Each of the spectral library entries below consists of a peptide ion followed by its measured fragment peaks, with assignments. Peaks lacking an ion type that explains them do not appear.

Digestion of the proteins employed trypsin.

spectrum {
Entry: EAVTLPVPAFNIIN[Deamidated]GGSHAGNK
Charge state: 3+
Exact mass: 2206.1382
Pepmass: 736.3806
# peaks
197.128 = 0.059 int PV,
201.086 = 0.158 b2,
215.138 = 0.019 int TL,
272.163 = 0.025 a3,
282.143 = 0.055 b3-H2O,
300.159 = 0.054 b3,
318.177 = 0.037 y3,
383.194 = 0.243 b4-H2O,
389.216 = 0.038 y4,
401.203 = 0.099 b4,
430.210 = 0.070 int PAFN,
496.275 = 0.122 b5-H2O,
514.287 = 0.105 b5,
526.274 = 0.067 y5,
543.295 = 0.136 int PAFNI,
670.336 = 0.043 y7,
727.352 = 0.267 y8,
740.870 = 0.160 y15-NH3²⁺,
749.373 = 1.000 y15²⁺,
838.428 = 0.090 y17-H2O²⁺,
842.376 = 0.443 y9,
847.436 = 0.815 y17²⁺,
903.972 = 0.140 y18²⁺,
937.446 = 0.056 y10-H2O,
955.467 = 0.395 y10,
1068.538 = 0.077 y11,
1139.597 = 0.036 b11,
1311.656 = 0.017 y13-H2O
}
Estimated confidence: almost certain